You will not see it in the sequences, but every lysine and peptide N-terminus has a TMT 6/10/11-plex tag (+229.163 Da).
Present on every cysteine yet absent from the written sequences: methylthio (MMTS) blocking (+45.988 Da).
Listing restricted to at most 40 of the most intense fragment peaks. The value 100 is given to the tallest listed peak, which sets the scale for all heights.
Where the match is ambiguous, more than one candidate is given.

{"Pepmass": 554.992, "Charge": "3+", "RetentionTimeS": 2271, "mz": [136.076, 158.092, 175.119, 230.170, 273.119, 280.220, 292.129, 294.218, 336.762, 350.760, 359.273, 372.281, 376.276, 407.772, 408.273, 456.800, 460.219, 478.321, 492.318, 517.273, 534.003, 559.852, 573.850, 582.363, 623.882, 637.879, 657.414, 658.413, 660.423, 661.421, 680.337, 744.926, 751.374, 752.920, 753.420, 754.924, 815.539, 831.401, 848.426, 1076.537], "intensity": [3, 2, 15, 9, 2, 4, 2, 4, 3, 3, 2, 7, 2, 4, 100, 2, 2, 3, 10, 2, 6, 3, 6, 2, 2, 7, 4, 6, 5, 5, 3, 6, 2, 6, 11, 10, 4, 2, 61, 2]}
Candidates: {"KLDPAYQVDR": "99%"}
PTMs: only the fixed ones; Molecular formula: C69[13C]8H125N17[15N]2O21; Explained intensity: 74%; Backbone bonds with an ion: 8 of 9; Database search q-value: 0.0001; From protein: Myosin-binding protein C, fast-type (Mybpc2, Q5XKE0); Position in protein: 256-265; Order not fixed by the main ion series: V8-D9
Annotated peaks: immonium Y at 136.076, y1-NH3 at 158.092, y1 at 175.119, intact tag at 230.170, y2-NH3 at 273.119, int(YQ) at 292.129, b1++ at 294.218, b2++ at 350.760, b3++ at 408.273, b4++ at 456.800, int(PAYQ) at 460.219, b5++ at 492.318, y4 at 517.273, b6++ at 573.850, b7++ at 637.879, y5 at 680.337, b9++ at 744.926, y6 at 751.374, b3 at 815.539, y7-NH3 at 831.401, y7 at 848.426, y9 at 1076.537

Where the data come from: Source organism: Mus musculus. The sample: strain: C57BL/6J; material: quadriceps muscle; extract: TiO2 phosphopeptide enrichment (acetyl-lysine flow-through); sex: male; mixed groups: young, aged, aged + Corylin, pooled reference. Digest: trypsin. The data come from Orbitrap Fusion Lumos.